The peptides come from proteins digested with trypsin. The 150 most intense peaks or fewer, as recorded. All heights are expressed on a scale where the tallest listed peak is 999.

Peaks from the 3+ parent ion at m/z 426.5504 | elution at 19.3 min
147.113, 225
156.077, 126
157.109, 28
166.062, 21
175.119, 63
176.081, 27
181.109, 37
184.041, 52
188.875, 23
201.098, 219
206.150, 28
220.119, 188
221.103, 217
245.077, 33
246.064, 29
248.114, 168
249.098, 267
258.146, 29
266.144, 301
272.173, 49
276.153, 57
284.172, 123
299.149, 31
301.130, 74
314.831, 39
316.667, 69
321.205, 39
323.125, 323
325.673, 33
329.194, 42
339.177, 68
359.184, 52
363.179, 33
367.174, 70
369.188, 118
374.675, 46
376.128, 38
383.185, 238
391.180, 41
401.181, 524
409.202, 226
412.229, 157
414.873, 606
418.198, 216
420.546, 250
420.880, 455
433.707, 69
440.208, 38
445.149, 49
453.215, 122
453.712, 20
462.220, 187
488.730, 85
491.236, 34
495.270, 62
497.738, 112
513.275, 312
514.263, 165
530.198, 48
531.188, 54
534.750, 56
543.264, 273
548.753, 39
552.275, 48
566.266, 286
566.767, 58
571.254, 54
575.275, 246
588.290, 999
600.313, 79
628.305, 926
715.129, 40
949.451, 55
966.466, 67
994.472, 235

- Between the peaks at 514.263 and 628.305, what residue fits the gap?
  Observed difference: 114.042. Matching residue: asparagine (N). Residue mass: 114.043.

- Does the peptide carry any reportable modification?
  No reportable modification.

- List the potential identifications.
  REDLNHTGAHK
Assignment confidence: 0.99

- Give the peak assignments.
  147.113	y1
284.172	y2
412.229	y4
513.275	y5
325.673	y6 2+
401.181	b3
514.263	b4
628.305	b5
383.185	b6 2+
433.707	b7 2+
462.220	b8 2+
994.472	b9
497.738	b9 2+
566.266	b10 2+
495.270	y5-H2O
316.667	y6-H2O 2+
374.675	b6-NH3 2+
453.215	b8-H2O 2+
488.730	b9-H2O 2+
600.313	a5
420.546	prec-H2O 3+
420.880	prec-NH3 3+
245.077	internal ED
367.174	internal HTGA
453.712	b8-H2O 2+ iso1
566.767	b10 2+ iso1

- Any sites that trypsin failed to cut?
  Yes, 1; the enzyme did not cut after R1.